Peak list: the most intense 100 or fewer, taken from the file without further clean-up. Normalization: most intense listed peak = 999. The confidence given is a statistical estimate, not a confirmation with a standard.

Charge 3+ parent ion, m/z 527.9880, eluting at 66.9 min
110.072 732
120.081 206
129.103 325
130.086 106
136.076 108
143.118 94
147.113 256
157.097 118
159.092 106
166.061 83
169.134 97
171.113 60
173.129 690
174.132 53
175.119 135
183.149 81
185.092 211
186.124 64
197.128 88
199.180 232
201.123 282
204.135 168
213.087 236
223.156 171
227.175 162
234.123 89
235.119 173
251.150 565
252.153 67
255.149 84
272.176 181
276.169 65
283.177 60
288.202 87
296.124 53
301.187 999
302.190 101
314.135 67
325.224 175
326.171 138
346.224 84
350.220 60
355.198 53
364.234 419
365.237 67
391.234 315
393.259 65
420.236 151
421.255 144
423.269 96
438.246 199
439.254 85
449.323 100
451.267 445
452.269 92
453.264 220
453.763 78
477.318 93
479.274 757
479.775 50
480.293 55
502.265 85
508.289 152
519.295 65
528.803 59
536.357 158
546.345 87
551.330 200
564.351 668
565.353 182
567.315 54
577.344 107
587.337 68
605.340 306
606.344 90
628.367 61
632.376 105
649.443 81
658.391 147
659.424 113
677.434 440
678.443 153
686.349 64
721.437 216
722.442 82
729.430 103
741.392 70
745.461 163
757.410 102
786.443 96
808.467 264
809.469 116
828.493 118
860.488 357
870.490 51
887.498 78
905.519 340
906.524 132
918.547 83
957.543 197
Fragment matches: 110.07 -> imm H; 129.10 -> y1-H2O; 130.09 -> y1-NH3; 143.12 -> internal GI-CO; 147.11 -> y1; 157.10 -> internal PS-CO; 171.11 -> internal GI; 173.13 -> a2; 174.13 -> a2+i; 185.09 -> internal PS; 186.12 -> y2-H2O; 199.18 -> internal LI-CO; 201.12 -> b2; 204.14 -> y2; 223.16 -> internal LH-CO; 227.18 -> internal LI; 235.12 -> internal HP; 251.15 -> internal LH; 252.15 -> internal LH+i; 276.17 -> y5²⁺; 283.18 -> y3-H2O; 301.19 -> y3; 302.19 -> y3+i; 350.22 -> internal VLH; 355.20 -> internal IPSG; 364.23 -> internal LHL; 365.24 -> internal LHL+i; 420.24 -> y4-H2O; 421.26 -> internal GILH; 423.27 -> a4; 438.25 -> y4; 451.27 -> b4; 452.27 -> b4+i; 453.26 -> y9²⁺; 453.76 -> y9²⁺+i; 477.32 -> internal LHLI; 536.36 -> a5; 546.35 -> b5-H2O; 551.33 -> y5; 564.35 -> b5; 565.35 -> b5+i; 605.34 -> internal PSGILH; 606.34 -> internal PSGILH+i; 632.38 -> b12-H2O²⁺; 649.44 -> a6; 659.42 -> b6-H2O; 677.43 -> b6; 678.44 -> b6+i; 721.44 -> y7; 722.44 -> y7+i; 808.47 -> y8; 809.47 -> y8+i; 905.52 -> y9; 906.52 -> y9+i; 918.55 -> b9
Sequence: TVLHLIPSGILHPGK
How sure: high
Modifications: none | Monoisotopic mass: 1580.9402 Da | Intensity explained: 67% | Backbone bonds with an ion: 12 of 14 | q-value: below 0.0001 | Source protein: Adenylosuccinate synthetase (purA, Q1D936) | Organism: Myxococcus xanthus

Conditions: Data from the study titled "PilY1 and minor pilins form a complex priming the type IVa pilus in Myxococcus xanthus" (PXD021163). The specimen is from Myxococcus xanthus DK 1622. Sample conditions: strain: DK1622 derivative. The sample was digested using trypsin. What were the spectra measured on? Q Exactive.